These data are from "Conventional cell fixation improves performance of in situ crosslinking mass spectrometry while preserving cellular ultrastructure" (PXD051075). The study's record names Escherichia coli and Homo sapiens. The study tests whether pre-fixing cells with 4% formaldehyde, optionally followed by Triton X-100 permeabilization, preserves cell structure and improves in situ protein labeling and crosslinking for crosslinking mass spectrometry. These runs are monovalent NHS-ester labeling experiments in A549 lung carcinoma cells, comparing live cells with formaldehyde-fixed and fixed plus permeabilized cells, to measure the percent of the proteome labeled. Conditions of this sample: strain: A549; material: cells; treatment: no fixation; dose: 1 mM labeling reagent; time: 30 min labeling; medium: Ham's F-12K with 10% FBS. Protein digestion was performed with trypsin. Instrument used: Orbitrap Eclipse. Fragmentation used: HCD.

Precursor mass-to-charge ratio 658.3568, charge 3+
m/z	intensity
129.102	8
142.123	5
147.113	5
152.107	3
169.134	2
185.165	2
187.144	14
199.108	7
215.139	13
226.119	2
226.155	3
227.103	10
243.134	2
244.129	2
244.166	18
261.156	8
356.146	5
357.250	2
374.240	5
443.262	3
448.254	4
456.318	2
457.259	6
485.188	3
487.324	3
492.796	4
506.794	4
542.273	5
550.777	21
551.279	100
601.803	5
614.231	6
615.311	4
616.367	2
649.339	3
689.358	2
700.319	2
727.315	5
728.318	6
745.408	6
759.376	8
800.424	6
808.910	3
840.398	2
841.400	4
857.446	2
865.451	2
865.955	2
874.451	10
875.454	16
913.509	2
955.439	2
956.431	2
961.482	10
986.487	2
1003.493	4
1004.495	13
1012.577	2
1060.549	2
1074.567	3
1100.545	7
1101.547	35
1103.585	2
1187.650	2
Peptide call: IETRDGKLVSESSDVLPK
Probability: 99%
Modified residues: none | Chemical formula: C84H145N23O31 | Intensity explained: 28% | Protein: Keratin, type II cytoskeletal 8 (KRT8, P05787) | Protein positions: 466-483 | Protein's organism: Homo sapiens | Order not shown by the fragments: I1-E2, T3-D5, G6-K7, S12-D14
What each peak is: y1 at 147.11, y2 at 244.17, y3 at 357.25, y4 at 456.32, y7 at 745.41, y8 at 874.45, y9 at 961.48, y10 at 1060.55, b2 at 243.13, b5 at 615.31, b7 at 800.42, b8 at 913.51, b8²⁺ at 457.26, b9 at 1012.58, b9²⁺ at 506.79, b14²⁺ at 759.38, b15²⁺ at 808.91, b16²⁺ at 865.45, y1-H2O at 129.10, y2-H2O at 226.16, b8-H2O²⁺ at 448.25, b12-H2O²⁺ at 649.34, a2 at 215.14, b16²⁺ M+1 at 865.96
Likely co-fragmented peptide: LTPEEEEILNK (2+, m/z 657.84): y2 at 261.16, y3 at 374.24, y4 at 487.32, y5 at 616.37, y8 at 1003.49, y9 at 1100.55